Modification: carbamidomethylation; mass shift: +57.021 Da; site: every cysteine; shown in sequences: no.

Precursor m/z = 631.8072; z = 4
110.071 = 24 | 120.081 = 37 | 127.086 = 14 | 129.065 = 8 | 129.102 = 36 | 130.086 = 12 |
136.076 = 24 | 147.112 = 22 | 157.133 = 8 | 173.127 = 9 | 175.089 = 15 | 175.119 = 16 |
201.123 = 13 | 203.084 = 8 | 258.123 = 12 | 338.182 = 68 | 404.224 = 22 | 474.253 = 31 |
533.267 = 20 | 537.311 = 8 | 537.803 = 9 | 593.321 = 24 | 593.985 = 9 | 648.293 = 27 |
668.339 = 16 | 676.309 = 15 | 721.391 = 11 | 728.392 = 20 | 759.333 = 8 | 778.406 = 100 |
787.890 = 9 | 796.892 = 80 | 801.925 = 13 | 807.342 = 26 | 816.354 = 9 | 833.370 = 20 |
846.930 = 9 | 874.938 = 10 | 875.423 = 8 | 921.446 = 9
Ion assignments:
y1: 175.119
y4: 404.224
y5: 533.267
y6: 648.293
y8: 833.370
b2: 258.123
b14++: 796.892
b16++: 874.938
y8-NH3: 816.354
b14-H2O++: 787.890
imm(H): 110.071
Matches:
1) AWLQDAHRLLSGEDVGQDEGATR (0.90)
PTMs: none; Error: -4.2 ppm; Share of listed intensity explained: 30%; Bond coverage: 8 of 22; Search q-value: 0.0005; Precursor neutral mass: 2523.200 Da

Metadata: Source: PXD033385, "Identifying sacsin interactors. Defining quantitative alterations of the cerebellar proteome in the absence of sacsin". Species listed for the study: Homo sapiens and Mus musculus. Sample conditions: strain: C57BL/6; material: cerebellum; genotype: wild type; extract: whole tissue lysate (8 M urea); method: Orbitrap Exploris 480. Digestion of the proteins employed trypsin. Tandem mass spectra were obtained by HCD.